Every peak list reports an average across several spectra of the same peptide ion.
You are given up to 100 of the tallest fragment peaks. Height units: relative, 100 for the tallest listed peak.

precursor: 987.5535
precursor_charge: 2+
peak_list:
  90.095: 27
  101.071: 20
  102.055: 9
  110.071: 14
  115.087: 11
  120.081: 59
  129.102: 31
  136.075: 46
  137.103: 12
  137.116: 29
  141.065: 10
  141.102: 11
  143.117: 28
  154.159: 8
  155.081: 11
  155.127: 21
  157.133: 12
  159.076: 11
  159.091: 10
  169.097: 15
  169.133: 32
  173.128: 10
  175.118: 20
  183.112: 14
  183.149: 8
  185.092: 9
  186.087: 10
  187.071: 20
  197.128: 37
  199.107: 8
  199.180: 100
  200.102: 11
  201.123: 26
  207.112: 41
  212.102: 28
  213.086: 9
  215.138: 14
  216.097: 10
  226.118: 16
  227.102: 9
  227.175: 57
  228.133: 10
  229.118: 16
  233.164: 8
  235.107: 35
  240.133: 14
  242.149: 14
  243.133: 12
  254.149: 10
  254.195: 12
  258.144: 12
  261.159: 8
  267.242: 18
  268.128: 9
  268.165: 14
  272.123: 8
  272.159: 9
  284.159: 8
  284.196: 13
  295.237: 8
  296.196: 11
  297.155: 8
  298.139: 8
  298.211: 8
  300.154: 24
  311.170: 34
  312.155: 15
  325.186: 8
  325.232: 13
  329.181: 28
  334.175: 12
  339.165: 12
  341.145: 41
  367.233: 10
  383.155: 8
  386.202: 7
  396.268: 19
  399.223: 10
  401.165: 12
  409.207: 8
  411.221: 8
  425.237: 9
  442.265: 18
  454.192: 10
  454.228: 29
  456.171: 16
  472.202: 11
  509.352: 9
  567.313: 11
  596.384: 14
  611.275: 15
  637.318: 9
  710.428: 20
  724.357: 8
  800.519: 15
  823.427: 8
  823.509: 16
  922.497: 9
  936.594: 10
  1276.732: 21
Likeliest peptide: LIADGIDPNELLNSLAAVK(+8.01), 99%
Modified residues: a heavy SILAC label on K19; Formula: C81[13C]6H148N20[15N]2O29; Theoretical neutral mass: 1973.0925 Da; Explained intensity: 22%; Cleavages seen: 12 of 18; Residues whose order the peaks leave open: D4-D7, P8-E10
Matched peaks:
199.180	a2
227.175	b2
137.116	y1-H2O
155.127	y1
1276.732	y12
710.428	y7
396.268	y4
823.509	y8
596.384	y6
325.232	y3
254.195	y2
936.594	y9
102.055	immonium E
922.497	y18-NH3²⁺
509.352	y5
298.211	b3

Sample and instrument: Sample species: Escherichia coli. Tandem mass spectra were obtained by HCD.